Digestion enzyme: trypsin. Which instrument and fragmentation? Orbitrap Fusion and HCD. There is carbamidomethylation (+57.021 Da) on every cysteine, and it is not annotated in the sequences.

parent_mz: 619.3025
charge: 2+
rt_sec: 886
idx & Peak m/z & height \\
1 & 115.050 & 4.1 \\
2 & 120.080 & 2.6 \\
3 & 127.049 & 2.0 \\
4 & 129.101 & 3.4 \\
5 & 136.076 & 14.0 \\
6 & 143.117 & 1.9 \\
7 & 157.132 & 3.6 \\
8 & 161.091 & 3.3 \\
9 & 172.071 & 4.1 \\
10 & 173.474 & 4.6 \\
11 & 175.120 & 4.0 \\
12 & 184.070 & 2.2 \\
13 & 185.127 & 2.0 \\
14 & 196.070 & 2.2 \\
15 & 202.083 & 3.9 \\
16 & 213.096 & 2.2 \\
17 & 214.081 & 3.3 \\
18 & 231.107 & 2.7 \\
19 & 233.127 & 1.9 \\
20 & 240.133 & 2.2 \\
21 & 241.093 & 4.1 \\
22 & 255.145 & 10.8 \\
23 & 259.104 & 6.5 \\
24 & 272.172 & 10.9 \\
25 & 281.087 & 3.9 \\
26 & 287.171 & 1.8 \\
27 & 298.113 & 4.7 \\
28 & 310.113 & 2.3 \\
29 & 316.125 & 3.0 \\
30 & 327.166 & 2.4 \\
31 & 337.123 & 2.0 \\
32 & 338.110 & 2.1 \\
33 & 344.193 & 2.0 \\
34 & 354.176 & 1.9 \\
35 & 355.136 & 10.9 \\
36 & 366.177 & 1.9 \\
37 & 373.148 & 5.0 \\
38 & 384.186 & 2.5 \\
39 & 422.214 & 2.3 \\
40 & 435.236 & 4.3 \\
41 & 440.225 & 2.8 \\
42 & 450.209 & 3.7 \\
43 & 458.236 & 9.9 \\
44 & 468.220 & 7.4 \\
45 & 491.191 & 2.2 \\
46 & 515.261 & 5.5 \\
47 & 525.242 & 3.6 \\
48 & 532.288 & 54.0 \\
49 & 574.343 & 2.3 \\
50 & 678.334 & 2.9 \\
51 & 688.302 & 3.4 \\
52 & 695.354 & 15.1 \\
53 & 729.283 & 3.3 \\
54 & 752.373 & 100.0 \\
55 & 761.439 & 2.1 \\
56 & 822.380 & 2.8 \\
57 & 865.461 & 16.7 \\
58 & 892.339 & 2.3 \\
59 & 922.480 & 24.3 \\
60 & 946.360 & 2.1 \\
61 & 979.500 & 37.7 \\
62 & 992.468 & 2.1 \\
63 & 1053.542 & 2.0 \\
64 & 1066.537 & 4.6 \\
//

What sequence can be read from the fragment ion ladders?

A precursor at m/z 619.3025 with charge 2+ means a neutral mass of 1236.590 Da.

From the C-terminus, the y series, with water plus one proton (19.018) as its origin:
y1 175.120: +156.102 = R
y2 272.172: +97.052 = P
y3 435.236: +163.064 = Y
y4 532.288: +97.052 = P
y5 695.354: +163.066 = Y
y6 752.373: +57.019 = G
y7 865.461: +113.088 = L/I
y8 922.480: +57.019 = G
y9 979.500: +57.020 = G
y10 1066.537: +87.037 = S
From: last y ion; to: whole peptide (MH+); difference: 171.06 = a gap, perhaps G + N

b series, N-terminal residue first, counted from a proton (1.007):
b? 115.050: +114.043 = maybe N, or G + G
b? 172.071: +57.021 = G
b? 259.104: +87.033 = S
b? 316.125: +57.021 = G
b? 373.148: +57.023 = G

Sequence with mass gaps: (114.043 Da)GSGGLGYPYPR. Read L as L or I.

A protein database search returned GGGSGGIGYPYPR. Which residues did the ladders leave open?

GG accounts for the 114.043 gap (calc. 114.043).
The peptide's calculated mass is 1236.589 Da.

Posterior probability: 0.99
Labelled peaks: 115.050 -> b(2), 136.076 -> imm Y, 172.071 -> b(3), 175.120 -> y(1), 184.070 -> internal GGS-H2O, 202.083 -> internal GGS, 231.107 -> a(4), 241.093 -> b(4)-H2O, 255.145 -> y(2)-NH3, 259.104 -> b(4), 272.172 -> y(2), 298.113 -> b(5)-H2O, 316.125 -> b(5), 355.136 -> b(6)-H2O, 373.148 -> b(6), 435.236 -> y(3), 468.220 -> b(7)-H2O, 515.261 -> y(4)-NH3, 525.242 -> b(8)-H2O, 532.288 -> y(4), 688.302 -> b(9)-H2O, 695.354 -> y(5), 752.373 -> y(6), 865.461 -> y(7), 922.480 -> y(8), 979.500 -> y(9), 1066.537 -> y(10)